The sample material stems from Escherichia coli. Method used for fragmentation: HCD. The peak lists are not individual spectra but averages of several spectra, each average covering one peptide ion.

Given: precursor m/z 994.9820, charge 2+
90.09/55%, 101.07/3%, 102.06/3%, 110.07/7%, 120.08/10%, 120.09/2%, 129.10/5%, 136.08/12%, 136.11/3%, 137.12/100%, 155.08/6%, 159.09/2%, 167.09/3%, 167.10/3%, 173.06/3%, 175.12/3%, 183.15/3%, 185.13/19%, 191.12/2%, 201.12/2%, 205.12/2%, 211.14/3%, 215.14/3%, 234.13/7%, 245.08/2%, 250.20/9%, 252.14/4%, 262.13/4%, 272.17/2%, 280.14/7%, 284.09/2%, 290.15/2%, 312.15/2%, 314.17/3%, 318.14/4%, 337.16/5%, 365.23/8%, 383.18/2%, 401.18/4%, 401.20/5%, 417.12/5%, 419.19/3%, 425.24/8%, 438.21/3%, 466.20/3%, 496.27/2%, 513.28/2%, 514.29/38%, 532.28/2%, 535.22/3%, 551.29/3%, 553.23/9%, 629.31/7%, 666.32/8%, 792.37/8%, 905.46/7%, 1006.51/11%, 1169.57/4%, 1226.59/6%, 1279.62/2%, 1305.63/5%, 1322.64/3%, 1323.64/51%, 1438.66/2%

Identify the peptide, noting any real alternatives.
1) LK(+8)DGEDPGYTLYDLSER(+10) (98%)

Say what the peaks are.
{"102.06": "immonium E", "136.08": "immonium Y", "185.13": "y1", "250.20": "b2", "314.17": "y2", "318.14": "internal-PGY", "365.23": "b3", "401.20": "y3", "417.12": "internal-DGED", "419.19": "internal-PGYT", "438.21": "internal-K(+8)DGE", "496.27": "y4-H2O", "514.29": "y4", "532.28": "internal-PGYTL", "551.29": "b5", "629.31": "y5", "666.32": "b6", "792.37": "y6", "905.46": "y7", "1006.51": "y8", "1169.57": "y9", "1226.59": "y10", "1305.63": "y11-H2O", "1323.64": "y11", "1438.66": "y12"}

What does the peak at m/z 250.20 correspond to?
m/z 250.20 is b2: the first 2 residues (LK), charge 1+.

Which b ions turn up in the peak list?
b2, b3, b5 and b6.

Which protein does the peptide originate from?
Glutamate decarboxylase alpha (gadA, P69908), residues 382 to 398; the same sequence is also encoded elsewhere (other genes: 1).